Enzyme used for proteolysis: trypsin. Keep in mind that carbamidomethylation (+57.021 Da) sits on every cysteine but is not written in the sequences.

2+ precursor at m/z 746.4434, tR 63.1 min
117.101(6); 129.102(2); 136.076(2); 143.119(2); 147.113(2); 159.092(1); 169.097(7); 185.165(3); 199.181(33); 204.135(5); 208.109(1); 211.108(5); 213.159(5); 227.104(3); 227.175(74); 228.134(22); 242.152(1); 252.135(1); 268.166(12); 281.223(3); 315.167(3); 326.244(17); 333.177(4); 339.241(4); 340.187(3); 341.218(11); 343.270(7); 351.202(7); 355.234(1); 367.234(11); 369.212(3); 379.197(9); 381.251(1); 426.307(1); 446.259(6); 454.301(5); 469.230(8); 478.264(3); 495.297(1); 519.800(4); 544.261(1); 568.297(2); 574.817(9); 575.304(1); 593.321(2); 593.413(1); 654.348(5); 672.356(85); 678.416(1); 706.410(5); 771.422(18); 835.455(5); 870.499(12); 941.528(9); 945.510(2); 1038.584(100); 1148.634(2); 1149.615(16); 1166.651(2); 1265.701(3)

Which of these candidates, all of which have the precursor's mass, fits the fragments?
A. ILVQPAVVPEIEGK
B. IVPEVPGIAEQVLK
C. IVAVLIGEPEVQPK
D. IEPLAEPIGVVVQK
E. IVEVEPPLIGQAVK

A, which is ILVQPAVVPEIEGK.

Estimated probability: 99%
What each peak is: 1038.584 (y10); 672.356 (y6); 227.175 (b2); 199.181 (a2); 228.134 (int(VQ)); 771.422 (y7); 326.244 (b3); 1149.615 (y11-NH3); 268.166 (int(PAV)); 870.499 (y8); 341.218 (int(LVQ)); 367.234 (int(PAVV)); 574.817 (y11-H2O++); 941.528 (y9); 469.230 (int(PEIE)); 169.097 (int(PA)); 446.259 (y4); 213.159 (int(LV)); 654.348 (y6-H2O); 204.135 (y2); 454.301 (b4); 333.177 (y3); 519.800 (y10++); 1265.701 (y12); 340.187 (int(PEI)); 227.104 (int(PE)); 185.165 (int(LV-CO)); 315.167 (y3-H2O); 1166.651 (y11); 1148.634 (y11-H2O); 129.102 (y1-H2O); 147.113 (y1); 575.304 (y5); 426.307 (a4)